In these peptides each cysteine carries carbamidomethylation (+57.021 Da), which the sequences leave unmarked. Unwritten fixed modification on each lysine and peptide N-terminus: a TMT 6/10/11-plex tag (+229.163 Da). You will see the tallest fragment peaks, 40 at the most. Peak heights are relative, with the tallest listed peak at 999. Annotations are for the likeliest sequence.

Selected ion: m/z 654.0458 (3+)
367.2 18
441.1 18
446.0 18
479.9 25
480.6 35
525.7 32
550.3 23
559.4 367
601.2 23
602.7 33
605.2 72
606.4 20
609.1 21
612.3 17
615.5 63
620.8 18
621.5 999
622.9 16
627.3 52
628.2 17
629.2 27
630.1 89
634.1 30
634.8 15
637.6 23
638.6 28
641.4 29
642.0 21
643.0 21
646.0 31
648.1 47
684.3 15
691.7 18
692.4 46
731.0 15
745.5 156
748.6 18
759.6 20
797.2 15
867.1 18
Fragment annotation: 606.4 -> y3 +TEK, 559.4 -> y6++ +PGK, 643.0 -> y7++ +S(ph), 745.5 -> b5-H3PO4, 629.2 -> b8-H3PO4++, 621.5 -> precursor-H3PO4+++
Sequence: HLPVS(ph)PGKTEK - almost certain, 98%
Precursor error: -0.4 ppm
Explained intensity: 62%
Order not shown by the fragments: H1-V4, P6-K8, T9-K11

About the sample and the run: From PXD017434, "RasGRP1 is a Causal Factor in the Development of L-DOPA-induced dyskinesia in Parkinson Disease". Organism of origin: Mus musculus. Sample conditions: material: striatum; treatment: L-DOPA; extract: phosphopeptide enrichment (Fe-NTA). Enzymatic digestion was performed using trypsin. Note that the data were acquired on Orbitrap Fusion with CID fragmentation. The fragment scans are low resolution (about ±0.5 m/z).